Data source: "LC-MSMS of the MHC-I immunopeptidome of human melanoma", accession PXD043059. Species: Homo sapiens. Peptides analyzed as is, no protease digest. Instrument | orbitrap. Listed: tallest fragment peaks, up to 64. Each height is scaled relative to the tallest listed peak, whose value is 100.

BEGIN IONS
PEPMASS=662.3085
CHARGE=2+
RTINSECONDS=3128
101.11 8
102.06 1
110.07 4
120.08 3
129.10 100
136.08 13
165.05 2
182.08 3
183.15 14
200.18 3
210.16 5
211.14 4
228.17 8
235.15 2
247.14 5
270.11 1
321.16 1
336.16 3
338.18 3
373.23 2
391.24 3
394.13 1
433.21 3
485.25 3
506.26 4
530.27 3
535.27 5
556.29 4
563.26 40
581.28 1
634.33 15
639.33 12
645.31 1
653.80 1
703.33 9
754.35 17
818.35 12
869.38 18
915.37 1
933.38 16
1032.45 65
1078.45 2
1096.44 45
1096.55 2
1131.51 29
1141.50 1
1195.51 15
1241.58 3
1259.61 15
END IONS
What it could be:
1. KVYDDM[Oxidation]AFRY (confidence 0.99)
Mods: oxidation on M6; Chemical formula: C60H86N14O18S; Mass error: +4.5 ppm; Cleavages seen: 9 of 9; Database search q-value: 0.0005; Protein: Putative lipid scramblase CLPTM1 (CLPTM1, O96005); Location: 469-478; Measured neutral mass: 1322.602 Da; Stretches of unproven order: none
Explained peaks:
| m/z | ion |
|---|---|
| 1032.45 | y8-CH4SO |
| 1096.44 | y8 |
| 563.26 | b9-NH3^2 |
| 1131.51 | y9-CH4SO |
| 869.38 | y7-CH4SO |
| 754.35 | y6-CH4SO |
| 933.38 | y7 |
| 1195.51 | y9 |
| 136.08 | immonium Y |
| 639.33 | y5-CH4SO |
| 818.35 | y6 |
| 703.33 | y5 |
| 228.17 | b2 |
| 101.11 | a1 |
| 210.16 | b2-H2O |
| 556.29 | y4 |
| 211.14 | b2-NH3 |
| 506.26 | b4 |
| 182.08 | y1 |
| 120.08 | immonium F |
| 200.18 | a2 |
| 338.18 | y2 |
| 485.25 | y3 |
| 391.24 | b3 |
| 373.23 | b3-H2O |
| 1078.45 | y8-H2O |
| 653.80 | precursor-NH3^2 |
| 915.37 | y7-H2O |
| 394.13 | int(YDD) |
| 321.16 | y2-NH3 |